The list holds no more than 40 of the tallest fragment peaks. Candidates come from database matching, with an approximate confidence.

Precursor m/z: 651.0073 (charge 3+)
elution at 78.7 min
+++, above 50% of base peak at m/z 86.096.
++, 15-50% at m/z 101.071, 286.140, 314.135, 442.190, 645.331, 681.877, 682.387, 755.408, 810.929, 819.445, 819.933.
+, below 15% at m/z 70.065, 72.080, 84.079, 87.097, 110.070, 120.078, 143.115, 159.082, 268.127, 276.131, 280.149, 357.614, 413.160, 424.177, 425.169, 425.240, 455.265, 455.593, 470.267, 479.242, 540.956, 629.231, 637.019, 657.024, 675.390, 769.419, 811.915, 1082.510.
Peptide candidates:
- (fo)-DGIQFPDVIHAFKPNPK 30%
- something unlisted 70%
Interpreted peaks:
  455.27 y4
  681.88 y12++
  755.41 y13++
  819.45 y14++
  314.14 b3
  442.19 b4
  810.93 y14-NH3++
  424.18 b4-H2O
  425.17 b4-NH3
  286.14 a3
  645.33 prec-NH3+++
  425.24 internal PDVI
  70.07 imm P
  72.08 imm V
  84.08 imm K-NH3
  86.10 imm L/I
  101.07 imm Q
  110.07 imm H
  120.08 imm F
  87.10 imm L/I isotope

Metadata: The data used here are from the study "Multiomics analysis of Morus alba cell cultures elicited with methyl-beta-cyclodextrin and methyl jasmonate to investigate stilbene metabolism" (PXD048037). Organism of origin: Morus alba. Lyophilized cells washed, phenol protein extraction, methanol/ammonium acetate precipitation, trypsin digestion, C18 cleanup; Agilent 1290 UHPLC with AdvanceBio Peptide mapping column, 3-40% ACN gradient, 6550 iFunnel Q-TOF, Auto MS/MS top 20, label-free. The sample: material: suspension culture cells; extract: total protein, phenol extraction, tryptic digest. The digest was prepared with trypsin. Data were collected with CID fragmentation on 6550 iFunnel Q-TOF LC/MS.